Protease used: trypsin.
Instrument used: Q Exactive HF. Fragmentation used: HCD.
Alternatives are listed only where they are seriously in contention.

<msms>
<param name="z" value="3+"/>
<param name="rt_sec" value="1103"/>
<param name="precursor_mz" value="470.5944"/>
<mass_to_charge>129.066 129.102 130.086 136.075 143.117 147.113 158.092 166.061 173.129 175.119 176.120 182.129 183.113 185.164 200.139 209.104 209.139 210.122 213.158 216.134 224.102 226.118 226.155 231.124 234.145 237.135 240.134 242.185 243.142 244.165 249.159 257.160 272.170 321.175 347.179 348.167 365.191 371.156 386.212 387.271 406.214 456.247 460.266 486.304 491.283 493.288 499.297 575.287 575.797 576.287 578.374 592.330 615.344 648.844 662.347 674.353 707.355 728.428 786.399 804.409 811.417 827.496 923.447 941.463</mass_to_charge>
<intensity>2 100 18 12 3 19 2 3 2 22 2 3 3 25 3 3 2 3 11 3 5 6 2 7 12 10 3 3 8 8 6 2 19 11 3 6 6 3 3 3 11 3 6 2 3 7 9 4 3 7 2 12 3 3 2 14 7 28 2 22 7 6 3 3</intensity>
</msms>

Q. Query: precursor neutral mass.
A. 1408.761 Da, obtained as 3 × (m/z − 1.00728).

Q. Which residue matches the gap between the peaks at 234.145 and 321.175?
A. With a residue mass of 87.032, serine (S) matches the gap of 87.030.

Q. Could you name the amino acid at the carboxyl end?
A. Lysine (K)

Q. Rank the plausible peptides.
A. LKQVHPDTGISSK, 99%

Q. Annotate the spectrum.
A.
y(1)-H2O	129.102
y(1)-NH3	130.086
y(1)	147.113
y(2)-H2O	216.134
b(4)-H2O 2+	226.155
y(2)	234.145
y(5)-H2O 2+	237.135
b(2)	242.185
y(3)	321.175
int QVH	365.191
int PDTG	371.156
y(5)	491.283
int KQVH	493.288
y(11)-H2O 2+	575.797
y(11)-NH3 2+	576.287
y(6)	592.330
y(12) 2+	648.844
y(7)	707.355
y(8)-H2O	786.399
y(8)	804.409
y(9)-H2O	923.447
y(9)	941.463

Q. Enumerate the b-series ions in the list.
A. b2.

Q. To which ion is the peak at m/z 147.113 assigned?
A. That peak, m/z 147.113, is y(1): the last residue (K), charge 1+.

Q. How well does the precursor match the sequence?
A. The calculated value is m/z 470.5964, and the resulting error is -4.3 ppm.

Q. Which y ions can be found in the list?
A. y1, y2, y3, y5, y6, y7, y8, y9 and y12.